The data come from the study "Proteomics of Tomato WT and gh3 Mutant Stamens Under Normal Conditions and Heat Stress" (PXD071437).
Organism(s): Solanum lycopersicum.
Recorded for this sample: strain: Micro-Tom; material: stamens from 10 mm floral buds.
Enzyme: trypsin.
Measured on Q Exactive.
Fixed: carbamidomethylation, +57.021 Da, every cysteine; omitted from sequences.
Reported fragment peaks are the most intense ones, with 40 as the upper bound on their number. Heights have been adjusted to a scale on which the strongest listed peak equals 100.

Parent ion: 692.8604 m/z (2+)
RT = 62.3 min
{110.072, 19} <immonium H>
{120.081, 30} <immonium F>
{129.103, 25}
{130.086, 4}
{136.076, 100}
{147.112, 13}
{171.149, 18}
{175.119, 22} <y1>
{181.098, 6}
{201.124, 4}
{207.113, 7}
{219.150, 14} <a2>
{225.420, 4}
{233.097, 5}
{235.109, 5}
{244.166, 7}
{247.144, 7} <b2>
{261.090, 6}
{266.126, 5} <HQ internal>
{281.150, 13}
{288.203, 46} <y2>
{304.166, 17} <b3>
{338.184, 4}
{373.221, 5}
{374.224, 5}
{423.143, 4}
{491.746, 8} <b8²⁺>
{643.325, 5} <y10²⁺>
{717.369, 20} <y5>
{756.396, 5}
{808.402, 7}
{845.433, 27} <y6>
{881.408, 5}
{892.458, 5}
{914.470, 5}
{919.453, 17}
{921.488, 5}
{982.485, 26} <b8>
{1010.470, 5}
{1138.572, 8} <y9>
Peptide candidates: {"VFGVHQWQDLR": "99%"}
Chemical formula: C64H93N19O16; Matched intensity: 47%; Bonds covered: 8 of 10; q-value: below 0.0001; Protein: Eukaryotic translation initiation factor 3 subunit M (LOC101255548, A0A3Q7F9C8); Residues: 364-374; Order not shown by the fragments: V4-H5, W7-Q8